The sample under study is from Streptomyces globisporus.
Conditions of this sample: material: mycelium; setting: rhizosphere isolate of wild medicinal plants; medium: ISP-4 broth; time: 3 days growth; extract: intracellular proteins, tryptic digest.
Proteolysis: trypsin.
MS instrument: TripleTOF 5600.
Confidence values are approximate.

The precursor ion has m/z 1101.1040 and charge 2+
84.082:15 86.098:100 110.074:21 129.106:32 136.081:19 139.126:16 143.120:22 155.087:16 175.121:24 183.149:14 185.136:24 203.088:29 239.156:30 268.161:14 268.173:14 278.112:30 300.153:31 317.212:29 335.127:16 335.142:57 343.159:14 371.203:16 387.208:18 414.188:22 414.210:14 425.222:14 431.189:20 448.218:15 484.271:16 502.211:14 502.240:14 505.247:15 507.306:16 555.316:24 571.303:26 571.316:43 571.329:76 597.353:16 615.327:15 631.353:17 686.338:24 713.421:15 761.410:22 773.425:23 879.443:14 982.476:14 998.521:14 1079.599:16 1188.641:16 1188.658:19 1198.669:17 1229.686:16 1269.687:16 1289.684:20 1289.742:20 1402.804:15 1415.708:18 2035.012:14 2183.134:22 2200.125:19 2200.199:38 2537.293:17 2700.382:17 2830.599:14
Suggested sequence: AMLADIAILTGGTVISEEVGLK
Match confidence: fairly high, 90%
Theoretical neutral mass: 2200.2025 Da
Mass error: -4.1 ppm
Matched intensity: 21%
Bonds covered: 9 of 21
From protein: Chaperonin GroEL (groL, A0A423V5M7)
Location: 285-306
Species: Streptomyces globisporus
Precursor neutral mass: 2200.193 Da
Matched peaks:
- K-NH3 immonium, 84.08
- L/I immonium, 86.10
- b2, 203.09
- y3, 317.21
- b4, 387.21
- b5, 502.24
- b6, 615.33
- y7, 761.41
- y12, 1188.64
- y13, 1289.68
- y14, 1402.80